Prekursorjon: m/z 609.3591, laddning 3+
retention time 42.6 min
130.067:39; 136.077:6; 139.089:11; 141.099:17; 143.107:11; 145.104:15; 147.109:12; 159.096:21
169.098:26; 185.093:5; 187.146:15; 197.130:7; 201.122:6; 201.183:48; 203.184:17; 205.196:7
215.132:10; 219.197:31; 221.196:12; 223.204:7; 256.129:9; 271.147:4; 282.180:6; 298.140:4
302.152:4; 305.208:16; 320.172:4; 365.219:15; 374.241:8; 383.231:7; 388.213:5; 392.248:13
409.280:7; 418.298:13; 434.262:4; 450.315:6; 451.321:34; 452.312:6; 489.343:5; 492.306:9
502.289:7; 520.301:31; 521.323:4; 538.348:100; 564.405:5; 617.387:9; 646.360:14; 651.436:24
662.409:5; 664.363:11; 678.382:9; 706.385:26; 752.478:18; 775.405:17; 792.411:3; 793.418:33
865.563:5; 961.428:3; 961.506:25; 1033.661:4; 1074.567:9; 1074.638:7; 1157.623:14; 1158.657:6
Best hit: (itraq8)-SQWSPALTISK(itraq8) - 0.99
Modifications: an iTRAQ 8-plex tag on the N-terminus and an iTRAQ 8-plex tag on K11
Calculated monoisotopic mass: 1825.0559 Da
Precursor mass error: -0.2 ppm
Share of listed intensity explained: 50%
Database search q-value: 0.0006
Neutral mass: 1825.055 Da
Marked peaks:
130.067:39 (?); 136.077:6 (?); 139.089:11 (?); 141.099:17 (?); 143.107:11 (?); 145.104:15 (?); 147.109:12 (?); 159.096:21 (?)
169.098:26 (int(PA)); 185.093:5 (int(SP)); 187.146:15 (?); 197.130:7 (?); 201.122:6 (int(IS)); 201.183:48 (?); 203.184:17 (?); 205.196:7 (?)
215.132:10 (?); 219.197:31 (?); 221.196:12 (?); 223.204:7 (?); 256.129:9 (int(SPA)); 271.147:4 (?); 282.180:6 (int(PAL)); 298.140:4 (?)
302.152:4 (?); 305.208:16 (?); 320.172:4 (?); 365.219:15 (?); 374.241:8 (?); 383.231:7 (int(PALT)); 388.213:5 (?); 392.248:13 (b1)
409.280:7 (?); 418.298:13 (?); 434.262:4 (?); 450.315:6 (?); 451.321:34 (y1); 452.312:6 (?); 489.343:5 (?); 492.306:9 (a2)
502.289:7 (b2-18); 520.301:31 (b2); 521.323:4 (y2-17); 538.348:100 (y2); 564.405:5 (?); 617.387:9 (?); 646.360:14 (?); 651.436:24 (y3)
662.409:5 (?); 664.363:11 (?); 678.382:9 (a3); 706.385:26 (b3); 752.478:18 (y4); 775.405:17 (b4-18); 792.411:3 (?); 793.418:33 (b4)
865.563:5 (y5); 961.428:3 (?); 961.506:25 (b6); 1033.661:4 (y7); 1074.567:9 (b7); 1074.638:7 (?); 1157.623:14 (b8-18); 1158.657:6 (?)

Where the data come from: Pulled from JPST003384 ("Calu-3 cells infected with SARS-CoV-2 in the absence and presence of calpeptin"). Taxon: Homo sapiens. Recorded for this sample: strain: Calu-3; material: cells. Proteins were digested with trypsin. The measurements were made on TripleTOF 5600.